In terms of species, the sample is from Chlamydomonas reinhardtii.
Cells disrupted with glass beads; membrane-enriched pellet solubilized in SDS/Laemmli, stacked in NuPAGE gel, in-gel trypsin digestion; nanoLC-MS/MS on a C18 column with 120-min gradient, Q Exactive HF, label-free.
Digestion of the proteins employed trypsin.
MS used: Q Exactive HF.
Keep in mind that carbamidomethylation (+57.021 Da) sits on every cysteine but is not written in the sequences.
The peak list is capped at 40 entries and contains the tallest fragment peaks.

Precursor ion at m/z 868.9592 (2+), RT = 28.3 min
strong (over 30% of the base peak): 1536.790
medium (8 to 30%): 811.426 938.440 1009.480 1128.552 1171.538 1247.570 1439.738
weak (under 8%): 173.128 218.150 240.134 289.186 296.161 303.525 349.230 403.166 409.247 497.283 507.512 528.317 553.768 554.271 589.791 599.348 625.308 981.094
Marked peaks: y(2) +AK (218.15) | y(3) +A (289.19) | y(6) +PAA (528.32) | y(7) +A (599.35) | y(9) +PD (811.43) | y(12) +TDT (1128.55) | y(15) +PTI (1439.74) | y(16) +P (1536.79) | a(2) (173.13) | internal-APA (240.13) | internal-PPT (296.16) | internal-PPTI (409.25)
Possible identities:
  LSPPTITDTPDAPAAAAK (fairly high, 90%)
Molecular formula: C76H125N19O27 | Theoretical neutral mass: 1735.8992 Da | Precursor mass error: +2.7 ppm | Source protein: Uncharacterized protein (CHLRE_06g260450v5, A0A2K3DMN9) | Location: 324-341 | Precursor neutral mass: 1735.904 Da | Residues whose order the peaks leave open: L1-S2, P4-I6, T7-T9, P10-D11, P13-A15, A17-K18